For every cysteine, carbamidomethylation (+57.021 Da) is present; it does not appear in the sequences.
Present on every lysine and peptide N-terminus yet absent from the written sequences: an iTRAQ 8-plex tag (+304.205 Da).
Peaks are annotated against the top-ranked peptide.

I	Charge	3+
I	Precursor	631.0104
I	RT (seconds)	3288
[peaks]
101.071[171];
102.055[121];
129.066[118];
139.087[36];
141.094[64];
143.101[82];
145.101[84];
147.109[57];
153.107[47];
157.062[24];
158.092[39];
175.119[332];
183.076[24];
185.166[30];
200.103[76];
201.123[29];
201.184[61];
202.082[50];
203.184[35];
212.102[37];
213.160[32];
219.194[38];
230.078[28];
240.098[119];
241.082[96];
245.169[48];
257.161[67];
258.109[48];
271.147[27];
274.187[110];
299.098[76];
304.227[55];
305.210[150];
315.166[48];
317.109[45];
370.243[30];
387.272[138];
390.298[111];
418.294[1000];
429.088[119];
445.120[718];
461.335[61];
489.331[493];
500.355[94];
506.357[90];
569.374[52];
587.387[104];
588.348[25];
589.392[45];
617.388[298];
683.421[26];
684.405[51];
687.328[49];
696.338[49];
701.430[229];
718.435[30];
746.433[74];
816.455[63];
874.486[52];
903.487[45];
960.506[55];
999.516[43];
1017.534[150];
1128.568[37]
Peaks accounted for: 175.119 = y1; 274.187 = y2; 387.272 = y3; 500.355 = y4; 587.387 = y5; 701.430 = y6; 816.455 = y7; 903.487 = y8; 960.506 = y9; 1017.534 = y10; 418.294 = b1; 489.331 = b2; 617.388 = b3; 746.433 = b4; 874.486 = b5; 158.092 = y1-NH3; 257.161 = y2-NH3; 370.243 = y3-NH3; 569.374 = y5-H2O; 683.421 = y6-H2O; 684.405 = y6-NH3; 999.516 = y10-H2O; 1128.568 = y11-NH3; 390.298 = a1; 461.335 = a2; 589.392 = a3; 718.435 = a4; 185.166 = internal LV-CO; 200.103 = internal AQ; 201.123 = internal SL; 202.082 = internal NS; 213.160 = internal LV; 230.078 = internal DN; 240.098 = internal QE-H2O; 258.109 = internal QE; 299.098 = internal SDN-H2O; 315.166 = internal NSL; 317.109 = internal SDN; 101.071 = Q immonium; 102.055 = E immonium; 305.210 = tag ion
Hits:
* LAQEQGGSDNSLLVR, probability 99%
Chemical formula: C72[13C]7H135N24[15N]O28
Error: -1.0 ppm
Matched intensity: 71%
Measured neutral mass: 1890.009 Da
Order taken from the database: none

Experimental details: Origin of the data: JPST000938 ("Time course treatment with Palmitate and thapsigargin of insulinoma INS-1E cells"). Sampled organism(s): Rattus rattus. Conditions of this sample: material: INS-1E insulinoma cells; strain: INS-1E. Proteins were cut into peptides with trypsin. Run on LTQ Orbitrap Velos, fragmented with HCD.